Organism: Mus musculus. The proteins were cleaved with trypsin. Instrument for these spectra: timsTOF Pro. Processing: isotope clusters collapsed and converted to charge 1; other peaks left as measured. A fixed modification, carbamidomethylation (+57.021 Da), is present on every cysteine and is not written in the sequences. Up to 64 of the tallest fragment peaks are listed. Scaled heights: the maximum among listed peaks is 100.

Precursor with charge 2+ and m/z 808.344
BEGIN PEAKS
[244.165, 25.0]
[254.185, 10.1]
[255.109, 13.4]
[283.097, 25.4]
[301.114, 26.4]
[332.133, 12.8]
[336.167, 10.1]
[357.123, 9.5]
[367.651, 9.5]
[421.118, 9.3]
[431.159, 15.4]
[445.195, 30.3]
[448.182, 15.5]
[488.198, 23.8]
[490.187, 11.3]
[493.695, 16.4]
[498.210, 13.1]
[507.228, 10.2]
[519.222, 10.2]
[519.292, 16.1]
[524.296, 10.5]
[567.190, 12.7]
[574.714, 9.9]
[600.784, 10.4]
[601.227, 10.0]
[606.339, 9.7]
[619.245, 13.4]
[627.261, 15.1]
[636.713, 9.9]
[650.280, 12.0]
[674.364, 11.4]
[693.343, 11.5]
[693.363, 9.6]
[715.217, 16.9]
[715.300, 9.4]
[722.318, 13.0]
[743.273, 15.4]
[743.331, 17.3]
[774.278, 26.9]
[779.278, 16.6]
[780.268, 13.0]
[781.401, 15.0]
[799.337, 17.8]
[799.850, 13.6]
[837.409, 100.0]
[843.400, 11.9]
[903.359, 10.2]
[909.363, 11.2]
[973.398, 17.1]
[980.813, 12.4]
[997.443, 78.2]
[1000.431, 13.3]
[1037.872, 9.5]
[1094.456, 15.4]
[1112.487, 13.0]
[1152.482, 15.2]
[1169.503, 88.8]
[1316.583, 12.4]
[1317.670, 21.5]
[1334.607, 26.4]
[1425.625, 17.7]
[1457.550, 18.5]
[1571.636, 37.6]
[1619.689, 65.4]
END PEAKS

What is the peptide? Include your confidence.
GDQFGNCGSSSQFPK (prob. 0.99)

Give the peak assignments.
- y2, 244.17
- b3, 301.11
- b4-NH3, 431.16
- b4, 448.18
- y4, 519.29
- b6, 619.25
- y6, 693.36
- y13²⁺, 722.32
- b7, 779.28
- prec-H2O²⁺, 799.34
- y8, 837.41
- y9, 997.44
- y10-NH3, 1094.46
- y13-H2O, 1425.63

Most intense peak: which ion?
The peak at m/z 837.409 is the ion y8, which here means the last 8 residues (GSSSQFPK), charge 1+.

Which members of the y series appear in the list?
y2, y4, y6, y8, y9 and y13.